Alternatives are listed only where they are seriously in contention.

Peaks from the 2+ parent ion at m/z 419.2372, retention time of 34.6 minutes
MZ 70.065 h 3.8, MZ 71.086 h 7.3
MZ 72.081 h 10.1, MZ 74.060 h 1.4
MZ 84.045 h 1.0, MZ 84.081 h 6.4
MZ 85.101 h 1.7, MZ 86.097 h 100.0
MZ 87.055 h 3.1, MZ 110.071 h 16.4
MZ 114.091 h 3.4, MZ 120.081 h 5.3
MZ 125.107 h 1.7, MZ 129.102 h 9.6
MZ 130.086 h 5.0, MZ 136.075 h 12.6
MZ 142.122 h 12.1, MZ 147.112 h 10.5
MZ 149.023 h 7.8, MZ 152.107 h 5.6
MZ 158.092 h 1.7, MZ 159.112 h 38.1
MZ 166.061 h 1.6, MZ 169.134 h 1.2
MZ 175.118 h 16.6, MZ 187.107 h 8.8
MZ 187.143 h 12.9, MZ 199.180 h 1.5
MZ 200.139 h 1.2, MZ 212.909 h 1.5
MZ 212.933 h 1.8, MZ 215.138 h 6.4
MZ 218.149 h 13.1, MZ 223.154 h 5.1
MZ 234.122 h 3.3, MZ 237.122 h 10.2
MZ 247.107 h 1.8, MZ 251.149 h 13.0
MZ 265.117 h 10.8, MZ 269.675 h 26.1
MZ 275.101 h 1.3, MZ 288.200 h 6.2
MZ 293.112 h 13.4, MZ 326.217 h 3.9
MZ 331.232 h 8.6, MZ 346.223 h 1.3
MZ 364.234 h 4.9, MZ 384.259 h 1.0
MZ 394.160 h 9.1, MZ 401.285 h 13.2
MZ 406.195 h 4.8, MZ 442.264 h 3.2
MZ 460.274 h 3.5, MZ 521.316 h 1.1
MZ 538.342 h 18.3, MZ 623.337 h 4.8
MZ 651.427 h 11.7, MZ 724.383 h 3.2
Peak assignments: 147.112 -> y1 +K; 218.149 -> y2 +A; 331.232 -> y3 +L; 460.274 -> y4 +E; 623.337 -> y5 +Y; 724.383 -> y6 +T; 215.138 -> b2 +LT; 129.102 -> y1-H2O; 130.086 -> y1-NH3; 200.139 -> y2-H2O; 442.264 -> y4-H2O; 187.143 -> a2; 394.160 -> internal-TYE; 406.195 -> internal-YEL; 74.060 -> immonium T; 84.045 -> immonium E-H2O; 84.081 -> immonium K-NH3; 86.097 -> immonium L/I; 136.075 -> immonium Y
Proposed peptide: LTYELAK (0.90)
PTMs: none
Theoretical neutral mass: 836.4644 Da
Explained intensity: 42%
Bonds covered: 6 of 6
Neutral mass: 836.460 Da

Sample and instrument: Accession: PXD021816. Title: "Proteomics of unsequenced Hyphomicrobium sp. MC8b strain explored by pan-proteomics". The sample is from Hyphomicrobium sp. MC8b. Conditions of this sample: strain: MC8b; material: cells; medium: mineral minimal medium; time: exponential phase; genome: PRJEB40967. The proteins underwent trypsin digestion. The mass spectrometer was Q Exactive HF.